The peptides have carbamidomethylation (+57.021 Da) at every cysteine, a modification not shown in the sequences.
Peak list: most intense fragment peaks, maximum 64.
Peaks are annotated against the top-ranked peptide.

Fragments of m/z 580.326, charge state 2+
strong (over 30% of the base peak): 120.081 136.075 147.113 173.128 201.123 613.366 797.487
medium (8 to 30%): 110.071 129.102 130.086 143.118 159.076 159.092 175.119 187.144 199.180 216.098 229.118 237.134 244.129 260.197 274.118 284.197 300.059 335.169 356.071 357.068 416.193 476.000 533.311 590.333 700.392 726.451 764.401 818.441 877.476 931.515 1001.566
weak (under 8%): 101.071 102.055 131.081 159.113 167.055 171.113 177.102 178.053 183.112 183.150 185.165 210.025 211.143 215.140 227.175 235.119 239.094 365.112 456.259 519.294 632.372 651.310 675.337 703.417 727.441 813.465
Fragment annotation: [(175.119, "y1 +R"), (613.366, "y5"), (726.451, "y6 +L"), (797.487, "y7 +A"), (159.076, "b2 +TG"), (216.098, "b3 +G"), (416.193, "b5-H2O"), (131.081, "a2"), (102.055, "imm(E)"), (120.081, "imm(F)")]
Likeliest peptide: TGGFALPVLER
Est. probability: 99%
Modified residues: none; Molecular formula: C53H86N14O15; Monoisotopic mass: 1158.6397 Da; Matched intensity: 30%; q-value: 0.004; Residues the ladder does not order: T1-G2, P7-E10

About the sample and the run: The digest was prepared with trypsin. Peaks come from MaxQuant's processed lists, in which most multiply charged fragments are given as 1+.